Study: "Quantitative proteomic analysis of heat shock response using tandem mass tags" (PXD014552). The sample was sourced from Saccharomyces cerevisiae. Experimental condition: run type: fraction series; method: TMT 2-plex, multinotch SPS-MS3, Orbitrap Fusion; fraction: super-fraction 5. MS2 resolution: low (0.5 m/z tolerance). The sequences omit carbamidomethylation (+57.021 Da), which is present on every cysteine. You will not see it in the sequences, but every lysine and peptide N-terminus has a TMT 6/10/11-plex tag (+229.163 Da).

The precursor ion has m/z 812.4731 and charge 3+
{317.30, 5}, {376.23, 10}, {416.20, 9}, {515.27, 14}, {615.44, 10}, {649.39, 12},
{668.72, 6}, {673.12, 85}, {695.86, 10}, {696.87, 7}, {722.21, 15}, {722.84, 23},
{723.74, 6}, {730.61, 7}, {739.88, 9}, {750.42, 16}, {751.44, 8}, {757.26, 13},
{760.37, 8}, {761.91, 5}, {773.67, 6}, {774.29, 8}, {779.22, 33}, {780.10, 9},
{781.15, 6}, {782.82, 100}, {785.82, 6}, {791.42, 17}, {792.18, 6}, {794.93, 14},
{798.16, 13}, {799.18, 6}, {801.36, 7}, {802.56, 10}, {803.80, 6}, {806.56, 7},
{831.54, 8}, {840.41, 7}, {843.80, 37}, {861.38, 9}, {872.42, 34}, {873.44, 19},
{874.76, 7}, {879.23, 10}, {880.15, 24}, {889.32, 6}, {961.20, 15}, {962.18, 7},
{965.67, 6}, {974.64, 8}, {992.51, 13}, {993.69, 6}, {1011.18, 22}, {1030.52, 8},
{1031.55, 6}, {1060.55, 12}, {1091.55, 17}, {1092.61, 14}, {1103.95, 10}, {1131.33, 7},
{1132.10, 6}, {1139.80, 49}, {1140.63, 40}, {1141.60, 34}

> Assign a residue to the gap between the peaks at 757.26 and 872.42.
The match is aspartate (D): gap 115.16, residue mass 115.03.

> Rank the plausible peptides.
SVVIEDKDVIETCLK
Confidence in the match: 99%

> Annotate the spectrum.
y1	376.23
b2	416.20
b3	515.27
b7(2+)	615.44
y3	649.39
b8(2+)	673.12
b9(2+)	722.84
y4	750.42
y4 isotope	751.44
b5	757.26
b10(2+)	779.22
y9(2+)	782.82
y10(2+)	840.41
b11(2+)	843.80
y5-18	861.38
b6	872.42
b6 isotope	873.44
y12(2+)	961.20
y6	992.51
y6 isotope	993.69
b14(2+)	1030.52
y14(2+)	1060.55
y7	1091.55
y7 isotope	1092.61

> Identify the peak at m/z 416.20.
The peak at m/z 416.20 is assigned to b2, which represents the first 2 residues (SV), charge 1+.